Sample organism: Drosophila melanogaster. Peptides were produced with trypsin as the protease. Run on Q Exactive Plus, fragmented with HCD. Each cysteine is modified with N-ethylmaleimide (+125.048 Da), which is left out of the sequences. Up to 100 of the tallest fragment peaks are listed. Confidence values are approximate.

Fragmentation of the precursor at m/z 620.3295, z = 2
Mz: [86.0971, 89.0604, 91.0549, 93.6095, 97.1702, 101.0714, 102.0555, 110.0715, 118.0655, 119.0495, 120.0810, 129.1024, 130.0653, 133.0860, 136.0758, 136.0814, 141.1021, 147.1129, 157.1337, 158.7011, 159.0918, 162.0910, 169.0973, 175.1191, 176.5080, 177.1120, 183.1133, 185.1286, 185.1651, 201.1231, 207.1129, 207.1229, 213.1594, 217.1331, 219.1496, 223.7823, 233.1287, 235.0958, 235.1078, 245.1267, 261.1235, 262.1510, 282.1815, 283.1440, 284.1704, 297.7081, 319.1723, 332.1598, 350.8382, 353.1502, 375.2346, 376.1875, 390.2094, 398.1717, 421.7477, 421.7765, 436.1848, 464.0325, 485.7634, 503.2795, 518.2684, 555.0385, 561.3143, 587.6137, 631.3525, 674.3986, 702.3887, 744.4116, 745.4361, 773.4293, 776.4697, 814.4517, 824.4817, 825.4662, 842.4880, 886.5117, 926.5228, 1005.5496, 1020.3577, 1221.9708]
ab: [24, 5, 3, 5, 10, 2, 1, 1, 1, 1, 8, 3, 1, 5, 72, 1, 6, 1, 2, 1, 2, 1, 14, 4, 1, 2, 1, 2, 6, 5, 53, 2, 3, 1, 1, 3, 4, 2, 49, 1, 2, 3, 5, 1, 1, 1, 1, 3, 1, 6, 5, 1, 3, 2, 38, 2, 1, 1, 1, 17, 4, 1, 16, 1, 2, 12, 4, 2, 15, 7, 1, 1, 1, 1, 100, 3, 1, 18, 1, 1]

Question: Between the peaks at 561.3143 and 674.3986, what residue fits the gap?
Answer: The two peaks differ by 113.0843; this matches leucine or isoleucine (L/I), residue mass 113.0841.

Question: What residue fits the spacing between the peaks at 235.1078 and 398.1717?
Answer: The interval measures 163.0639 and matches tyrosine (Y), residue mass 163.0633.

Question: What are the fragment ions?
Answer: [(175.12, "y1 +R"), (262.15, "y2 +S"), (375.23, "y3 +L"), (561.31, "y4 +W"), (674.40, "y5 +I"), (745.44, "y6 +A"), (842.49, "y7 +P"), (421.75, "y7^2"), (1005.55, "y8 +Y"), (503.28, "y8^2"), (235.11, "b2 +SF"), (398.17, "b3 +Y"), (245.13, "y2-NH3"), (824.48, "y7-H2O"), (825.47, "y7-NH3"), (207.11, "a2"), (141.10, "internal-PA-CO"), (157.13, "internal-AI-CO"), (169.10, "internal-PA"), (183.11, "internal-LS-H2O"), (185.13, "internal-AI"), (201.12, "internal-LS"), (233.13, "internal-YP-CO"), (261.12, "internal-YP"), (282.18, "internal-PAI"), (332.16, "internal-YPA"), (86.10, "Imm-L/I"), (120.08, "Imm-F"), (136.08, "Imm-Y"), (159.09, "Imm-W")]

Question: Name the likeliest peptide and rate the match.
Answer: SFYPAIWLSR
Posterior probability: 99%
Alternative assignments: n/a
Apparently also in the isolation window: EVSEKVAQVLAALQAGSR, charge 3, m/z 619.35; its peaks: y3 319.17, y4 390.21, y5 518.27, y6 631.35, y7 702.39, y8 773.43, y9 886.51